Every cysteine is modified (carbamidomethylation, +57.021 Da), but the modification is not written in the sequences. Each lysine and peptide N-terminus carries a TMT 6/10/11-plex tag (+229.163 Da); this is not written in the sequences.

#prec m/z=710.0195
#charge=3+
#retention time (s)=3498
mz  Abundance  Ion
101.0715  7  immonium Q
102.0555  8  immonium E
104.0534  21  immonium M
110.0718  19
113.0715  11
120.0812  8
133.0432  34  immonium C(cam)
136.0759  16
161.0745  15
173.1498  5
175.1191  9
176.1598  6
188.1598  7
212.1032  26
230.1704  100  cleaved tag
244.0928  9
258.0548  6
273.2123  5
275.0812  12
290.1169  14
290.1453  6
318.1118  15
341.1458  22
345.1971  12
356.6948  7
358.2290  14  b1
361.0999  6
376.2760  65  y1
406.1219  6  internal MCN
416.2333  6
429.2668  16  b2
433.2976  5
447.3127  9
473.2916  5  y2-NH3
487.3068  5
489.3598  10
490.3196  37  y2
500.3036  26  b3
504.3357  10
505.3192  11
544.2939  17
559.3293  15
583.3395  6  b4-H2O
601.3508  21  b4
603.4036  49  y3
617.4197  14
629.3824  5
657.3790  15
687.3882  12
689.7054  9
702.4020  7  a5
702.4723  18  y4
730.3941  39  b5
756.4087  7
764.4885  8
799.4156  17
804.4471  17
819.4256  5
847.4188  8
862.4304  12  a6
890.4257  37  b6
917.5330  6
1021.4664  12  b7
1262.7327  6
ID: QAATECMCNMVLNK
Reliability: 0.99
Other contenders: nothing close
Modifications: only the fixed ones | Formula: C81[13C]8H152N22[15N]2O27S4 | Mass error: +0.8 ppm | Share of listed intensity explained: 54% | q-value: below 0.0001 | Protein: Protein unc-45 homolog B (Unc45b, Q8CGY6) | Location: 779-792 | Neutral mass: 2127.037 Da | Residues whose order the peaks leave open: C8-M10
Probably co-isolated: DAQLFIQK (2+, m/z 710.93): b2 416.2333, y2 504.3357, b3 544.2939, y3 617.4197, b4 657.3790, y4 764.4885, b5 804.4471, b6 917.5330

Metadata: The biological material was derived from Mus musculus. The sample: material: skeletal muscle. The peptides come from proteins digested with trypsin. MS instrument: Q Exactive HF.